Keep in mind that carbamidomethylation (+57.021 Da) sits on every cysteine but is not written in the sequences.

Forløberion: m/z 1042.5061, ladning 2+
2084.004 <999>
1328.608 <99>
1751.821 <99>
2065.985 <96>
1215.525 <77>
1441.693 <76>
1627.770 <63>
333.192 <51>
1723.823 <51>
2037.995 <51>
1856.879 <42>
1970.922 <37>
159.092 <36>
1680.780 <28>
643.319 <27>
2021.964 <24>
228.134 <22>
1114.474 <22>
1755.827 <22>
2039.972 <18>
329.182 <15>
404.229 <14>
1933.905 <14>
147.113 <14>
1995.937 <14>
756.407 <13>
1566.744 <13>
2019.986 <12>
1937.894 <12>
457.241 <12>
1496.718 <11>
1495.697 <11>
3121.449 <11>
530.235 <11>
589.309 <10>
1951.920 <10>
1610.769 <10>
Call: LAADFAQM(+31.99)ELAVGPFCRR (confidence 35%); alternatively LNDEDLSECLHQIQKNK (confidence 10%)
The fragments do not clearly separate these candidates.
Precursor neutral mass: 2082.998 Da
Peak identities for the first candidate:
589.309	b6
1495.697	y12
1566.744	y13
1970.922	y17
2084.004	parent

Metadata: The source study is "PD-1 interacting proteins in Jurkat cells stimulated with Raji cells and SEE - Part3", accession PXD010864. Sample species: Homo sapiens. Sample details: strain: Jurkat T cells with Raji B cells; material: cell lysate; extract: Strep-Tactin affinity purification of PD-1 complexes. Digestion: trypsin. Analysis was carried out on Orbitrap Fusion Lumos. Where isotope peaks gave a fragment's charge, it was converted to its singly charged m/z.